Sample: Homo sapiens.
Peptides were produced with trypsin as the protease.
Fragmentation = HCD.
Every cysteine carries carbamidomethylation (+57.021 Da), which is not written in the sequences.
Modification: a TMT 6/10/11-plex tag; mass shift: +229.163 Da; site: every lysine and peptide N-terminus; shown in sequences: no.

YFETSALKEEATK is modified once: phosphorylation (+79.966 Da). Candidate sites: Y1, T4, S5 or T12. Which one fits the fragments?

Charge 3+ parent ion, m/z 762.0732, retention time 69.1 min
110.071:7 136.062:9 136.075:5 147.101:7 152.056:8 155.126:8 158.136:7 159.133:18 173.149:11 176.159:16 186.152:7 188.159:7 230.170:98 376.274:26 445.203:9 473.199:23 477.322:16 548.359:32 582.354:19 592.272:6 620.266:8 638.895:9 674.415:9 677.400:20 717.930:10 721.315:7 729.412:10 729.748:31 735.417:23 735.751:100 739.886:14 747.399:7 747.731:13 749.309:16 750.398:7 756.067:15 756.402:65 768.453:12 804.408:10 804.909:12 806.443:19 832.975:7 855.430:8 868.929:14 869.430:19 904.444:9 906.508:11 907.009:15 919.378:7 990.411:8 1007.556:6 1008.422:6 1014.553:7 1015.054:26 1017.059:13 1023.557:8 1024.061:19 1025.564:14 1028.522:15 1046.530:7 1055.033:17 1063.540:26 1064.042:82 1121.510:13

The site turns out to be Y1: Y[+79.9663]FETSALKEEATK. b1 at 473.199, b3 at 749.309 and y10(2+) at 768.453: consistent with Y1, not with T4. Putting the modification on Y1 matches b1 at 473.199, b3 at 749.309 and y10(2+) at 768.453; putting it on S5 does not. What is seen for b1 at 473.199, y3 at 548.359 and y4 at 677.400 fits Y1 and does not fit T12.

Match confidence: 99%
Peak labels: 136.075 is imm(Y), 230.170 is intact tag, 376.274 is y1, 445.203 is a1, 473.199 is b1, 477.322 is y2, 548.359 is y3, 582.354 is y6(2+), 592.272 is a2, 620.266 is b2, 638.895 is y7(2+), 674.415 is y8(2+), 677.400 is y4, 717.930 is y9(2+), 721.315 is a3, 729.412 is p-H3PO4(3+), 739.886 is b8(2+), 749.309 is b3, 756.067 is p-H2O(3+), 756.402 is p-NH3(3+), 768.453 is y10(2+), 804.408 is b9(2+), 804.909 is b9(2+)+i, 806.443 is y5, 832.975 is y11(2+), 868.929 is b10(2+), 869.430 is b10(2+)+i, 904.444 is b11(2+), 906.508 is y12(2+), 907.009 is y12(2+)+i, 919.378 is b5-H2O, 990.411 is b6-H2O, 1008.422 is b6, 1121.510 is b7